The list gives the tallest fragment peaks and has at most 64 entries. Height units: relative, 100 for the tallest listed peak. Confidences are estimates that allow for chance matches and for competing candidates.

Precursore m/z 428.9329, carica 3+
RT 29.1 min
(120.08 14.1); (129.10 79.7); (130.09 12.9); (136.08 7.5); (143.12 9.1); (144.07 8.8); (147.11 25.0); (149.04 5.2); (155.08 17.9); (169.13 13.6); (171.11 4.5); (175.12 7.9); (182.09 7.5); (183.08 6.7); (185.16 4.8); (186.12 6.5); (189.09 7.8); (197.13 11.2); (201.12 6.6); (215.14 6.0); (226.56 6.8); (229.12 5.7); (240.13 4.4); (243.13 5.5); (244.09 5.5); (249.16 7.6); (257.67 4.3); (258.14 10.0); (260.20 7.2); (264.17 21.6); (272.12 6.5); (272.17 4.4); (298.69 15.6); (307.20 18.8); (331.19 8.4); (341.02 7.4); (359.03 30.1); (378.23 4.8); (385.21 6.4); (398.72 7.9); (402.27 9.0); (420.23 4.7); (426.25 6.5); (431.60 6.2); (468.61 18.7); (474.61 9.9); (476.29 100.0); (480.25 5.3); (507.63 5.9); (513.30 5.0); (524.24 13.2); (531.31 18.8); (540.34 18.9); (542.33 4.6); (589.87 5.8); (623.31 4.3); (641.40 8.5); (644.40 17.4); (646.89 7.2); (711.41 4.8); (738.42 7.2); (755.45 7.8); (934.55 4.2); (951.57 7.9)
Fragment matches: 147.11 is y1 +K; 260.20 is y2 +I; 402.27 is y4 +AA; 531.31 is y5 +E; 644.40 is y6 +I; 186.12 is b2 +KG; 542.33 is b5 +KDI; 641.40 is b6 +V; 513.30 is b10 2+; 129.10 is y1-H2O; 130.09 is y1-NH3
Likeliest peptide: KGKDIVIEAAIK - 99%
Modifications: none | Formula: C58H105N15O17 | Calculated mass: 1283.7813 Da | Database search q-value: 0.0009 | Taxon: Fervidobacterium pennivorans | Measured neutral mass: 1283.777 Da | Residues whose order the peaks leave open: K1-G2, K3-I5

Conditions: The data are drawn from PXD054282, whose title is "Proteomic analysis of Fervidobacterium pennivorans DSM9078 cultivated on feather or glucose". Sample organism: Fervidobacterium pennivorans DSM 9078. Recorded for this sample: strain: DSM 9078; genome: CP003260. Proteins were cut into peptides with trypsin. MS/MS acquired on Orbitrap Exploris 480.